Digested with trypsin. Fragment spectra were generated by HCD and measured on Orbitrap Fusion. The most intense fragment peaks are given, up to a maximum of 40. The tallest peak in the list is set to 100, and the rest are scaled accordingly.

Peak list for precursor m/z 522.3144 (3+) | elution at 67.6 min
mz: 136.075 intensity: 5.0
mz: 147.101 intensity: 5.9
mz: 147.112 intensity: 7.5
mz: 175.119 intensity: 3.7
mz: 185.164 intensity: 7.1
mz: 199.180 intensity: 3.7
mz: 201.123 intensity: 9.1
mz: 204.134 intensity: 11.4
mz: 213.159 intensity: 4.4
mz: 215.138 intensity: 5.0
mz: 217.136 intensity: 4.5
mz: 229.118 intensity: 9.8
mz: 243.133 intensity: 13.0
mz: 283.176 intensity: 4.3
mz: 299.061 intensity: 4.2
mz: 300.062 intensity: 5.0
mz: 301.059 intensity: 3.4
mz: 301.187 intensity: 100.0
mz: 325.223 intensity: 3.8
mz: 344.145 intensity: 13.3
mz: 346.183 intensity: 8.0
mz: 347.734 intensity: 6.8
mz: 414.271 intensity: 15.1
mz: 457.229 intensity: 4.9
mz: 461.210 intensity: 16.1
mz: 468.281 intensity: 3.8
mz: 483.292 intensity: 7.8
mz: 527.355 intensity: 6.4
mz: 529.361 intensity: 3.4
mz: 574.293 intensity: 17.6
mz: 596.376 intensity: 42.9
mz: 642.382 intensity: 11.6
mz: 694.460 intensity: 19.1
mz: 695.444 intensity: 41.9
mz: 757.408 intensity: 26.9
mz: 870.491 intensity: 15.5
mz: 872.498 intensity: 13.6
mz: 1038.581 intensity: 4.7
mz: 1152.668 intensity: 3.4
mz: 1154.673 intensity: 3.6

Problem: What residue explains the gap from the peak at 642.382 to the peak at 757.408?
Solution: Observed difference: 115.026. Matching residue: aspartate (D). Residue mass: 115.027.

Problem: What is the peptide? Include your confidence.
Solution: KPVGTLVLDDLLPGK
Confidence in the match: firm, 99%
Also possible: none

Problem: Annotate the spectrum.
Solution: 147.112 y1, 185.164 internal-LV-28, 201.123 internal-LD-28, 204.134 y2, 213.159 internal-LV, 215.138 internal-TL, 229.118 internal-LD, 283.176 y3-18, 301.187 y3, 325.223 b3, 344.145 internal-LDD, 414.271 y4, 457.229 internal-LDDL, 468.281 internal-PVGTL, 483.292 b5, 527.355 y5, 596.376 b6, 642.382 y6, 695.444 b7, 757.408 y7, 870.491 y8, 1038.581 b10

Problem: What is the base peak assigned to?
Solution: The peak at m/z 301.187 is the ion y3, which here means the last 3 residues (PGK), charge 1+.